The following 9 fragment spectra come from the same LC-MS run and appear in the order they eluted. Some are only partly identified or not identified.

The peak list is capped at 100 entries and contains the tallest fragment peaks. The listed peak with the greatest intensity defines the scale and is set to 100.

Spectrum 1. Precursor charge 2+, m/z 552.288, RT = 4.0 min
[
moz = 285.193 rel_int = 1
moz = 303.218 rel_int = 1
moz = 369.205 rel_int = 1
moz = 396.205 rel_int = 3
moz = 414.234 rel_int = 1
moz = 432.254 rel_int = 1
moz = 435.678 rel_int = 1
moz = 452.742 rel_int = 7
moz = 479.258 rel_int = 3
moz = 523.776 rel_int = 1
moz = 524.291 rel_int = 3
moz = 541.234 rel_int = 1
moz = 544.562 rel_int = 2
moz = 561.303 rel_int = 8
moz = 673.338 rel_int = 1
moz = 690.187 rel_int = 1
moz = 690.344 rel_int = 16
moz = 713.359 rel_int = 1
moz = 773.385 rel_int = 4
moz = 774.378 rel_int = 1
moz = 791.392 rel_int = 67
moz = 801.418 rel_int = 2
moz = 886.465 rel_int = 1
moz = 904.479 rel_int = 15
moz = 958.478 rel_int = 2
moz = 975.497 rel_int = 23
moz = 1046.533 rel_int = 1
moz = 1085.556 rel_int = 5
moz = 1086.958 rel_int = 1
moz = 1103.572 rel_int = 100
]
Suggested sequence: GAALTEEEKR
Estimated probability: 99%
Theoretical neutral mass: 1102.5619 Da
Annotated peaks: 303.22 y2, 396.21 y6^2, 414.23 b5, 432.25 y3, 452.74 y7^2, 479.26 y8-H2O^2, 523.78 y9^2, 561.30 y4, 690.34 y5, 773.39 y6-H2O, 774.38 y6-NH3, 791.39 y6, 886.47 y7-H2O, 904.48 y7, 958.48 y8-NH3, 975.50 y8, 1046.53 y9, 1103.57 prec

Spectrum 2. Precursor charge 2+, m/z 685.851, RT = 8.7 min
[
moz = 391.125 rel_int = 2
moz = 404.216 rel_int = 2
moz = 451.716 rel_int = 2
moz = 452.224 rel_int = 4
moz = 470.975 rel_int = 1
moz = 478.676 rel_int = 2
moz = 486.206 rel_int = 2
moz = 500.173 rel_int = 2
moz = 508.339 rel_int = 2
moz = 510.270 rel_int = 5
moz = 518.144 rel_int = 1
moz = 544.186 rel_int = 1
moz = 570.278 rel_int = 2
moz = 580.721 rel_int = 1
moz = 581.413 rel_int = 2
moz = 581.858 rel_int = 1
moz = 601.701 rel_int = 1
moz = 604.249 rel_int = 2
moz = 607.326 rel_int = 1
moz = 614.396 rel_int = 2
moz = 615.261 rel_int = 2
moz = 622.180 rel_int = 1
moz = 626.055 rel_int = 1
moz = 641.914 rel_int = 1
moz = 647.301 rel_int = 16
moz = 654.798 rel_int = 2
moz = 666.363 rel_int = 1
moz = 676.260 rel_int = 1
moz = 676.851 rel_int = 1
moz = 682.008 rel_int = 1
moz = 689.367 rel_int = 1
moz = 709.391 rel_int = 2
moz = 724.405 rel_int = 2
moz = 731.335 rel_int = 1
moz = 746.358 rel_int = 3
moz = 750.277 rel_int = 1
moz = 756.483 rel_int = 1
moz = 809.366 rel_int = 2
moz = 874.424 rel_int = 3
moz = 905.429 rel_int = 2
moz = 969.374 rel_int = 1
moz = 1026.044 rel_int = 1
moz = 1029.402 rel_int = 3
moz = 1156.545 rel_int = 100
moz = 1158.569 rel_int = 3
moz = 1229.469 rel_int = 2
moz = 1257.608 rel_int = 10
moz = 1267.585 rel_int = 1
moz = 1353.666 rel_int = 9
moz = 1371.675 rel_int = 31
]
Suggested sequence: LTPGQQVPSN[+0.9840]GGSK
Estimated probability: 25%
Annotated peaks: 510.27 internal-PGQQV, 570.28 y12-NH3^2, 607.33 b6-H2O, 647.30 y7, 676.85 prec-H2O^2, 724.41 b7, 746.36 y8, 874.42 y9, 1156.55 y12, 1257.61 y13

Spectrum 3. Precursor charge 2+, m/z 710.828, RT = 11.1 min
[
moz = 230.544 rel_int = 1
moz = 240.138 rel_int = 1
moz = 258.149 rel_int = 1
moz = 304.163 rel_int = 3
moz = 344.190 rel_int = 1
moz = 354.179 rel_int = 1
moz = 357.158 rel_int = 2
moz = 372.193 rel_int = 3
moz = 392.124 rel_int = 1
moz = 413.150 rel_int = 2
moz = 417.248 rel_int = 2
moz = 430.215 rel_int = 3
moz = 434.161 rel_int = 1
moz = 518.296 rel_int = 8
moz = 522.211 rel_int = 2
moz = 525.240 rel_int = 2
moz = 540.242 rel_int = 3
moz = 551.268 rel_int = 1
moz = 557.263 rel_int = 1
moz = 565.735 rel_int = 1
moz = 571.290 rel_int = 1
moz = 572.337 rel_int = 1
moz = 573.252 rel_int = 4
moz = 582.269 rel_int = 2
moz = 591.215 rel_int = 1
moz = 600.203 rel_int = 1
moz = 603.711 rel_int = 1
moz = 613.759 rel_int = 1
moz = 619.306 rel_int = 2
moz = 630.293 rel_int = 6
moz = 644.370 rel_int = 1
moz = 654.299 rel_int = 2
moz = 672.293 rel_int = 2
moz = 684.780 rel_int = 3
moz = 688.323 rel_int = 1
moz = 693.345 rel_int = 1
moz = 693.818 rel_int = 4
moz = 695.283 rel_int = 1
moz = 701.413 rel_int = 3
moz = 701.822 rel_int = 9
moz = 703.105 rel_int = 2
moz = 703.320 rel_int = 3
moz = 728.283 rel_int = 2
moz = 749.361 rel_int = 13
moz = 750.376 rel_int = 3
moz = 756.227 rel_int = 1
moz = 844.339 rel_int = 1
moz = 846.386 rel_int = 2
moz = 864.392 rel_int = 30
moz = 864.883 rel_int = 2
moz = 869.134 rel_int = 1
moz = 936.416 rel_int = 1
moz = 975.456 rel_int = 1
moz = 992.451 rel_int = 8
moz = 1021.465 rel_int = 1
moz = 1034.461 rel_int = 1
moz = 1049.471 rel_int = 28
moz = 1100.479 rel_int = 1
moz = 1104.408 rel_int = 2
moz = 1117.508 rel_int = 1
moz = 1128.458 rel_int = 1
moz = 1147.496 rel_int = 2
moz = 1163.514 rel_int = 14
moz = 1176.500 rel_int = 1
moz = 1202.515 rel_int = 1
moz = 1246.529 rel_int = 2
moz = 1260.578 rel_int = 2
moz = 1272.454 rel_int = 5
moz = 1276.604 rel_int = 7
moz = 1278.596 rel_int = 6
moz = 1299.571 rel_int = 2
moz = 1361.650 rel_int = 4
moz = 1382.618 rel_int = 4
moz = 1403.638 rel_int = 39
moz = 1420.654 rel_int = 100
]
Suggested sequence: GSINGQDGC[+71.0371]TLER
Estimated probability: 75%
Annotated peaks: 240.14 b3-H2O, 258.15 b3, 304.16 y2, 354.18 b4-H2O, 372.19 b4, 417.25 y3, 518.30 y4, 525.24 y9^2, 540.24 b6-NH3, 557.26 b6, 573.25 y10-H2O^2, 582.27 y10^2, 630.29 y11-NH3^2, 672.29 b7, 701.82 prec-H2O^2, 749.36 y6, 846.39 y7-H2O, 864.39 y7, 992.45 y8, 1049.47 y9, 1100.48 b11-NH3, 1117.51 b11, 1163.51 y10, 1246.53 b12, 1276.60 y11, 1420.65 prec

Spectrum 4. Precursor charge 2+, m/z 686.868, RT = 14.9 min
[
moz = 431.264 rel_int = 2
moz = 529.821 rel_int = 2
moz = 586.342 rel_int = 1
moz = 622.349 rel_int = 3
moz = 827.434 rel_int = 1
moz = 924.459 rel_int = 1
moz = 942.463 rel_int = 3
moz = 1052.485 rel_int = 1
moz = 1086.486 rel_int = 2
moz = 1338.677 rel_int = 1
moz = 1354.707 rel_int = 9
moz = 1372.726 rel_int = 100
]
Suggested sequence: EWK[+14.0157]QLQDAGVGK
Estimated probability: 30%
Competing matches: E[+14.0157]WKQLQDAGVGK (prob. 5%)
The site of the modification is ambiguous.
Annotated peaks, taking the likeliest candidate: 431.26 y5, 622.35 y11^2, 827.43 b6, 924.46 b7-H2O, 942.46 b7, 1372.73 prec

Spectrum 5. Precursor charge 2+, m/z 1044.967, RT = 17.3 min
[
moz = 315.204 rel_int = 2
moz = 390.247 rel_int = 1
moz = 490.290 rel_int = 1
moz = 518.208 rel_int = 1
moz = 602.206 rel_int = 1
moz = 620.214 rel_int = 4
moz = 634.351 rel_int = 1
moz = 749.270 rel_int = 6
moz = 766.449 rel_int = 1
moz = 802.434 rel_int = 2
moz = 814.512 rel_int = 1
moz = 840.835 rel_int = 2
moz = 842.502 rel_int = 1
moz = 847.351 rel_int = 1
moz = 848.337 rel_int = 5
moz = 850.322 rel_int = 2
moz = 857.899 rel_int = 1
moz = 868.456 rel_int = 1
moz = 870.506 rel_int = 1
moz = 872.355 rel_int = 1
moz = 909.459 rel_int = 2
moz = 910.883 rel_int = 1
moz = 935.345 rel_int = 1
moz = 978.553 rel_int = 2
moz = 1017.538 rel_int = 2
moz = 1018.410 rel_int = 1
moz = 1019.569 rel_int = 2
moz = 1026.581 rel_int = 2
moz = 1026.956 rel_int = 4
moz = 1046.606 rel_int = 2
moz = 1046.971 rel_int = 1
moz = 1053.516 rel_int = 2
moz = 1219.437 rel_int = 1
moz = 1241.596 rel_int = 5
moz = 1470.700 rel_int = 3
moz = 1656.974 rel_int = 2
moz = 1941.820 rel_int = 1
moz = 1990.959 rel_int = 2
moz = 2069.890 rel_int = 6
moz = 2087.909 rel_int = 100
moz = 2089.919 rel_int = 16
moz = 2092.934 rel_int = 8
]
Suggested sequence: AC[+57.0215]N[+0.9840]AAMEVSTGSTSSGSTEIK
Estimated probability: 80%
Annotated peaks: 490.29 y4, 602.21 b6-H2O, 620.21 b6, 634.35 y6, 749.27 b7, 848.34 b8, 909.46 y9, 1018.41 b10-H2O, 1053.52 y11, 1241.60 y13

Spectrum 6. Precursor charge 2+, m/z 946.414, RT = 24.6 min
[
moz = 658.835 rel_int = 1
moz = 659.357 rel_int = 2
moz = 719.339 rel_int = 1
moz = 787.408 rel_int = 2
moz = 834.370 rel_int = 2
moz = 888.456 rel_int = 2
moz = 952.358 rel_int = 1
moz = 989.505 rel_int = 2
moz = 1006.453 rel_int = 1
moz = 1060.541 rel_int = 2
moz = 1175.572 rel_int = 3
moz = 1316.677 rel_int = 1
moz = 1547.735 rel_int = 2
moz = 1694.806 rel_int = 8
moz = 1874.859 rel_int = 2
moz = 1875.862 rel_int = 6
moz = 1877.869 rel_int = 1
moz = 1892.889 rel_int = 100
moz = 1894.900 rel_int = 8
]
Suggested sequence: LPVSEADLDGNDEGC[+71.0371]MR
Estimated probability: 35%
Annotated peaks: 952.36 y8

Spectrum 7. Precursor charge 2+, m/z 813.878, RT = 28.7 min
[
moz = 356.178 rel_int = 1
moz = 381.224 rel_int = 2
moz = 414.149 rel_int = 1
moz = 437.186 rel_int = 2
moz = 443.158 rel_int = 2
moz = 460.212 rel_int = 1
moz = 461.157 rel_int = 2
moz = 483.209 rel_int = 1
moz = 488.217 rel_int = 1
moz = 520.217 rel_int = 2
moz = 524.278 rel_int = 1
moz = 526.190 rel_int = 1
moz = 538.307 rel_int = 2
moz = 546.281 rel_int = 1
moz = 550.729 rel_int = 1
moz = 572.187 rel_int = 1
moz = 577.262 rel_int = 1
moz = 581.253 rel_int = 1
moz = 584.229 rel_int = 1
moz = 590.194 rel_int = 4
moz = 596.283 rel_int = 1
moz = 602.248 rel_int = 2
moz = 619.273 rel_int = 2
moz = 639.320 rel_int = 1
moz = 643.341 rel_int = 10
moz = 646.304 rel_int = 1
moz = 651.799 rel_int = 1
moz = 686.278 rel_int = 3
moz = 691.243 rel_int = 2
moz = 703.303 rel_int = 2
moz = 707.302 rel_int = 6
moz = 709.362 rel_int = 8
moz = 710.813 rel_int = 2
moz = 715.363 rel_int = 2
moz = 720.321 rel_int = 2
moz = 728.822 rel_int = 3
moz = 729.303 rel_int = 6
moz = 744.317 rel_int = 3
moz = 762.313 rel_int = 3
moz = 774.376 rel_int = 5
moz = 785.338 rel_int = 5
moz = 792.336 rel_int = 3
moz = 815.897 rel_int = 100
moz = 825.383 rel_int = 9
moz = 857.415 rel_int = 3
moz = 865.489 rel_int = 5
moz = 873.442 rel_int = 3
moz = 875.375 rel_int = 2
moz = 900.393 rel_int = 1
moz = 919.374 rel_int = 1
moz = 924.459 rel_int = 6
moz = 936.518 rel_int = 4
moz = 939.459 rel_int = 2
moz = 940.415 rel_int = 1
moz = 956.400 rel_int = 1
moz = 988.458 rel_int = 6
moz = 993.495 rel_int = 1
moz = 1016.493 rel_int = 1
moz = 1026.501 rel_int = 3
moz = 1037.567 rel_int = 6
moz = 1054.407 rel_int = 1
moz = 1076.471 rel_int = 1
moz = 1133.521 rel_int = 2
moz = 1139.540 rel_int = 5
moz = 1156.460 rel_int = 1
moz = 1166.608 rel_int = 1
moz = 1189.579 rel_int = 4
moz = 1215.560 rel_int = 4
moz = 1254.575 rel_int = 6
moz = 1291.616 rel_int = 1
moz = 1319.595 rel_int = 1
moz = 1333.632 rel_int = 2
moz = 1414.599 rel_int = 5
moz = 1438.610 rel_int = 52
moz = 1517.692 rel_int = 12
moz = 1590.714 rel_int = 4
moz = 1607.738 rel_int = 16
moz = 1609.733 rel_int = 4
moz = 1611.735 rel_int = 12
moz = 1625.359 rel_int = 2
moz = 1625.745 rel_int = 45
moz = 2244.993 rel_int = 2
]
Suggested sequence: GLW[+15.9949]DNTVDGDSLYR
Estimated probability: 90%
Theoretical neutral mass: 1625.7322 Da
Annotated peaks: 488.22 b4, 538.31 y4, 602.25 b5, 619.27 y11-NH3^2, 686.28 b6-NH3, 703.30 b6, 720.32 y12-NH3^2, 728.82 y12^2, 785.34 b7-NH3, 825.38 y7, 900.39 b8-NH3, 924.46 y8, 956.40 b9-H2O, 1139.54 y10, 1254.58 y11, 1438.61 y12-H2O

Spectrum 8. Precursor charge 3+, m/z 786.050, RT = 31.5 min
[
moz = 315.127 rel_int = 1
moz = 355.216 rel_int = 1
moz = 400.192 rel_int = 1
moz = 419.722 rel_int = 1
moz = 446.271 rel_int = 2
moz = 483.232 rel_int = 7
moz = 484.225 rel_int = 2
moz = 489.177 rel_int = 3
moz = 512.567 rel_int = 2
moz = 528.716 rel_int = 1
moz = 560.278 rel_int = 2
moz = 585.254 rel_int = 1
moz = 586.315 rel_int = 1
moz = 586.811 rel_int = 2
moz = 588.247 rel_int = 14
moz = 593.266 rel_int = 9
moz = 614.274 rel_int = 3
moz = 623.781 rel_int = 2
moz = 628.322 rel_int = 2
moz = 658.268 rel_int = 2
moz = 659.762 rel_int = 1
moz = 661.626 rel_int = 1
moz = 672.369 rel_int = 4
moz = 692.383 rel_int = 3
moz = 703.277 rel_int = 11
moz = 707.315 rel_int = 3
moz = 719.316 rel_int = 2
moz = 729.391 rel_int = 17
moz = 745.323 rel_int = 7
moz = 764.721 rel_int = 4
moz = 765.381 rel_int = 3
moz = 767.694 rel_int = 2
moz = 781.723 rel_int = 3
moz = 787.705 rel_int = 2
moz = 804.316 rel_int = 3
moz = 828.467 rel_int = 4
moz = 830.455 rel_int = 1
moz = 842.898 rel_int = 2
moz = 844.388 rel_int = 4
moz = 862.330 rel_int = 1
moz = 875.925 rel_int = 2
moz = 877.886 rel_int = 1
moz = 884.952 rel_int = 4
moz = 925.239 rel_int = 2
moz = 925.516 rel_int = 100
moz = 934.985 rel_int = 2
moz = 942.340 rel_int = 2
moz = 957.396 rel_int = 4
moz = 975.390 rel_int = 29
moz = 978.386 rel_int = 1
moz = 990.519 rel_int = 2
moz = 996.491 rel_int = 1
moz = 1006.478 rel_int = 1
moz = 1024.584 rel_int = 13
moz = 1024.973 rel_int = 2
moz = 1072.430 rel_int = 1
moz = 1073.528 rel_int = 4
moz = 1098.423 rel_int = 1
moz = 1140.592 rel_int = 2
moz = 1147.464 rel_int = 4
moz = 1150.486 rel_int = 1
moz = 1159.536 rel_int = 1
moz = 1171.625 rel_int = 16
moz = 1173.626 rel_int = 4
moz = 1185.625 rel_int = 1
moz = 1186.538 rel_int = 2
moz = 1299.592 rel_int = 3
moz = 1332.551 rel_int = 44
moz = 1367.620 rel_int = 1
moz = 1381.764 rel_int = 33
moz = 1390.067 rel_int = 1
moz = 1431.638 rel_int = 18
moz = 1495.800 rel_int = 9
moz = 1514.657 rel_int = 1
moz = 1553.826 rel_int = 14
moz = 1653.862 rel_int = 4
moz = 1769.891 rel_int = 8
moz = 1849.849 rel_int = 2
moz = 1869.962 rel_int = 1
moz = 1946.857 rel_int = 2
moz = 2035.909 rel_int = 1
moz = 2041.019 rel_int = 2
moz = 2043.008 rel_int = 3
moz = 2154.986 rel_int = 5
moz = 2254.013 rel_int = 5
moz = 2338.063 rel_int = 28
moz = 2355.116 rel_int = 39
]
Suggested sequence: GQEC[+71.0371]VDTGNPIM[+15.9949]VPVGPETLGR
Estimated probability: 90%
Theoretical neutral mass: 2355.1199 Da
Annotated peaks: 315.13 b3, 446.27 y4, 489.18 b4, 586.32 y11^2, 588.25 b5, 672.37 y6, 703.28 b6, 729.39 y7, 764.72 prec-CH4SO^3, 804.32 b7, 828.47 y8, 884.95 y17^2, 925.52 y9, 975.39 b9, 1024.58 y10, 1072.43 b10, 1171.63 y11, 1332.55 b12, 1381.76 y13, 1431.64 b13, 1495.80 y14, 1653.86 y16

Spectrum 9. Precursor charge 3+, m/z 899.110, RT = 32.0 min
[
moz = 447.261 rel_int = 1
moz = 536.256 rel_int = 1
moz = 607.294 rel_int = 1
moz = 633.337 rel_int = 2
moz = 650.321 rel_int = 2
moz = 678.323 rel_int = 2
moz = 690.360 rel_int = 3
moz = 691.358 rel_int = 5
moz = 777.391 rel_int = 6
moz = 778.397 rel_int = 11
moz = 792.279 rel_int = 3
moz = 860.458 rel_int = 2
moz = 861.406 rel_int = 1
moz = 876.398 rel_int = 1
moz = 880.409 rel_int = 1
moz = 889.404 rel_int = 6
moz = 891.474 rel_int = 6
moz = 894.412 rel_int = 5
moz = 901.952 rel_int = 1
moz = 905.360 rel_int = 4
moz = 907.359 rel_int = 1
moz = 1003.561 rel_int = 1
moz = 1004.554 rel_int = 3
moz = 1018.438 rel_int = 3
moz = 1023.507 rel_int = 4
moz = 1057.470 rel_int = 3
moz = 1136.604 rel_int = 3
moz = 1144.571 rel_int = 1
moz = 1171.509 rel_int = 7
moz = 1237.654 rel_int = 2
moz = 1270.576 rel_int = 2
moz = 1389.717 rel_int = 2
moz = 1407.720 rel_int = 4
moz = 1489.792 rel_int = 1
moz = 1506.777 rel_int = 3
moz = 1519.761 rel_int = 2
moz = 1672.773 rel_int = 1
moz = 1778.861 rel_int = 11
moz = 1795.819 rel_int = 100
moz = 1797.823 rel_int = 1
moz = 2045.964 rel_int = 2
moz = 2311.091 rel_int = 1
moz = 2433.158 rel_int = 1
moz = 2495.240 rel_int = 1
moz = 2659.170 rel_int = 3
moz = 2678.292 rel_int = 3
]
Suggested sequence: VYGAGTTPLYLTSTVNYDTAANTC[+71.0371]K
Estimated probability: 70%
Annotated peaks: 536.26 y4, 607.29 y5, 650.32 b7, 678.32 y6, 860.46 b9, 876.40 y8-H2O, 894.41 y8, 1023.51 b10, 1057.47 y9, 1136.60 b11, 1171.51 y10, 1237.65 b12, 1270.58 y11, 1407.72 b14-H2O, 1506.78 b15-H2O, 1672.77 y15, 2045.96 y18, 2433.16 y23

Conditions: Sample species: Phytophthora nicotianae. The sample: material: zoospore flagella membrane fraction; time: zoospore stage; medium: V8 liquid medium, then 2% water agar for 7 days, zoospores released in water; extract: membrane-enriched (Mem-PER), SDS-PAGE gel band in-gel tryptic digest. The peptides come from proteins digested with trypsin. Acquisition instrument: timsTOF Pro.